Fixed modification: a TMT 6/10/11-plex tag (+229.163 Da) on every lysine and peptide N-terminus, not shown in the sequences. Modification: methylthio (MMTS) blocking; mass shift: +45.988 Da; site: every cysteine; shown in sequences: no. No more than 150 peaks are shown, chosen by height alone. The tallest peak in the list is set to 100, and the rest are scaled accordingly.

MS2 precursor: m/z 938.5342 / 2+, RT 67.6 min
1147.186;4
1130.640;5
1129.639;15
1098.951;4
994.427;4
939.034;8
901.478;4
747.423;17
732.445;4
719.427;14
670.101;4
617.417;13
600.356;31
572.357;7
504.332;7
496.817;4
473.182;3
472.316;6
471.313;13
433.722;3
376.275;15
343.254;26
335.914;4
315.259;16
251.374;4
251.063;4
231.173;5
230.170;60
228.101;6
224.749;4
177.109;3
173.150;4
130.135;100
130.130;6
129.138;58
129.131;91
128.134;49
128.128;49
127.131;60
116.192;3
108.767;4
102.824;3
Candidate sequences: {"LQEFPGGSVDLQK": "99%"}
Precursor error: +1.6 ppm | Explained intensity: 90% | Bonds covered: 8 of 12 | Protein: Ethylmalonyl-CoA decarboxylase (ECHDC1, A0A5F9CKD8) | Organism: Oryctolagus cuniculus | Measured neutral mass: 1875.054 Da
Ions assigned: reporter ion at 127.131, reporter ion at 128.128, reporter ion at 128.134, reporter ion at 129.131, reporter ion at 129.138, reporter ion at 130.130, reporter ion at 130.135, intact tag at 230.170, intact tag isotope at 231.173, a_1 at 315.259, b_1 at 343.254, y_1 at 376.275, b_2 at 471.313, b_2 isotope at 472.316, y_2 at 504.332, a_3 at 572.357, b_3 at 600.356, y_3 at 617.417, a_4 at 719.427, y_4 at 732.445, b_4 at 747.423, y_9 at 1129.639, y_9 isotope at 1130.640

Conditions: organism=Oryctolagus cuniculus. Experimental condition: strain: New Zealand White; material: left ventricular myocardium; tmt channels: daunorubicin-treated and saline control, 3 animals each. The peptides come from proteins digested with trypsin. Mass spectrometer Q Exactive, fragmentation HCD.